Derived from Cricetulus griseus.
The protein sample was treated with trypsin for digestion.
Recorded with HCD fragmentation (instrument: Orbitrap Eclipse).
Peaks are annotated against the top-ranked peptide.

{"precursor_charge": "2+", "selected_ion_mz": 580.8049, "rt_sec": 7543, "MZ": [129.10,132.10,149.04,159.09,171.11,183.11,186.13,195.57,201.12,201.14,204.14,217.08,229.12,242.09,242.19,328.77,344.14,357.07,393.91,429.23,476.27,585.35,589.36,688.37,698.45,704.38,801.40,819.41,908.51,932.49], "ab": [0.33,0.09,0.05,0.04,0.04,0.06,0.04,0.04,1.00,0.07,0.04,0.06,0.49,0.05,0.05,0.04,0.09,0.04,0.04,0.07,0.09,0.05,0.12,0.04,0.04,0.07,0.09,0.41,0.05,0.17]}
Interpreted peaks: 132.10 = y1 | 476.27 = y4 | 589.36 = y5 | 704.38 = y6 | 819.41 = y7 | 932.49 = y8 | 229.12 = b2 | 801.40 = y7-H2O | 201.12 = a2 | 217.08 = int(SE) | 242.19 = int(LK) | 344.14 = int(LDD)
Leading candidate: DLLDDLKSEL
Estimated confidence: 0.50
Lower-ranked matches: DLIDDLKSEL [0.50]
These differ only by I and L, which have the same mass.
Precursor neutral mass: 1159.595 Da